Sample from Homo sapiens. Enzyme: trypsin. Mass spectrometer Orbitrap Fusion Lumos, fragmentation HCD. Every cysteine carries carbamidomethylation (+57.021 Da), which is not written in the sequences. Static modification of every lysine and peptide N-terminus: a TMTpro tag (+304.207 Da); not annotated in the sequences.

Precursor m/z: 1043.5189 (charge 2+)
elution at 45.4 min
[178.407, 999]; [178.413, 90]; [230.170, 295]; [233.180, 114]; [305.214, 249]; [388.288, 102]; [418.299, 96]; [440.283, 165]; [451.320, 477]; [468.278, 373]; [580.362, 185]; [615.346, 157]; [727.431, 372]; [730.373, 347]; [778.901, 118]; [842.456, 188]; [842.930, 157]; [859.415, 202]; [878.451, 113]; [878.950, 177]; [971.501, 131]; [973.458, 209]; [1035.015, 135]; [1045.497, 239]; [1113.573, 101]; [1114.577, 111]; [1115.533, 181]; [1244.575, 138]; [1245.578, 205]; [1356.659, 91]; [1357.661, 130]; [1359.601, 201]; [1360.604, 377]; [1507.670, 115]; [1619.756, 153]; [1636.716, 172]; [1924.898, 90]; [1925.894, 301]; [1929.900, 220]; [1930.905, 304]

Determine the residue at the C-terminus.
That is lysine (K).

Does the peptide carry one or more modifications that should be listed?
No, none to report.

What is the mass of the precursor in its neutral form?
2085.023 Da [(m/z − 1.00728) × 2].

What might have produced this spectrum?
YFDENAAEDFEK
Estimated confidence: firm

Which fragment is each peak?
y(1)	451.320
b(1)	468.278
y(3)	727.431
b(3)	730.373
intact tag	305.214
b(5)	973.458
b(8) isotope	1245.578
b(4)	859.415
b(9)	1359.601
y(4)	842.456
y(2)	580.362
b(7)	1115.533
a(1)	440.283
b(2)	615.346
b(8)	1244.575
y(5)	971.501
y(9) isotope	1357.661
y(7) isotope	1114.577
y(7)	1113.573
y(9)	1356.659

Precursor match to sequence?
m/z calculated: 1043.5167. Resulting error: +2.1 ppm.

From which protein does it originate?
Ubiquitin carboxyl-terminal hydrolase 15 (USP15, Q9Y4E8), residues 761 to 772.

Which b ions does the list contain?
b1, b2, b3, b4, b5, b7, b8 and b9.